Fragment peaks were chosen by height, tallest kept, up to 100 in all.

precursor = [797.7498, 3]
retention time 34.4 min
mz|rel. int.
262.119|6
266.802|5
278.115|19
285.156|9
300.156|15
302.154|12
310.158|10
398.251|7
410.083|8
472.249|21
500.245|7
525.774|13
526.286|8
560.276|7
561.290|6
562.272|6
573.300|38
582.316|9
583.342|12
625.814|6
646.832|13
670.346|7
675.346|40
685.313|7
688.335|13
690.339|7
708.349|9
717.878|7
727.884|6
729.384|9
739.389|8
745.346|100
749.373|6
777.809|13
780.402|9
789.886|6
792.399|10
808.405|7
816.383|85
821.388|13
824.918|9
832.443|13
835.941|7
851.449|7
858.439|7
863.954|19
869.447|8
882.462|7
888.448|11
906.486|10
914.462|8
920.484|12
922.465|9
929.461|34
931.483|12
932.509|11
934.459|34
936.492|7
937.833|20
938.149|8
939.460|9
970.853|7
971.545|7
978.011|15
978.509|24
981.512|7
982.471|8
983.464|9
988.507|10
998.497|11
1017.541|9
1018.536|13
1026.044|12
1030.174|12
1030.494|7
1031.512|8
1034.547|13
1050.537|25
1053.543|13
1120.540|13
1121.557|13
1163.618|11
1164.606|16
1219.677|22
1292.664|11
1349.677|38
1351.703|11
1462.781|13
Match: AMVVELHAAQLEGLLAGDTPEAR
Probability correct: 99%
Mods: none
Monoisotopic mass: 2390.2264 Da
Precursor error: +0.5 ppm
Share of listed intensity explained: 43%
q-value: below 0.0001
Neutral mass: 2390.228 Da
Order not fixed by the main ion series: A1-V3, V4-E5, L6-H7, P20-R23
Peaks accounted for:
745.346,y7
816.383,y8
675.346,b13 2+
1349.677,b13
573.300,y5
929.461,y9
1050.537,b10
472.249,y4
300.156,internal LEG
1462.781,b14
688.335,y6
525.774,b10 2+
646.832,b12 2+
931.483,y18 2+
302.154,b3
1163.618,b11
1292.664,b12
582.316,b11 2+
922.465,b9
780.402,b7
851.449,b8

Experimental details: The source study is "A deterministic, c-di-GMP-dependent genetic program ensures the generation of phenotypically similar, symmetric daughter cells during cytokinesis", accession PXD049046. Species: Myxococcus xanthus. The sample: material: cells; treatment: biotin 100 µM and cephalexin 35 µg/ml; time: 4 h; medium: 1% CTT liquid medium; extract: streptavidin enrichment of biotinylated proteins, on-bead tryptic digest. Protease for the digest: trypsin. Which instrument and fragmentation? Orbitrap Exploris 480 and HCD.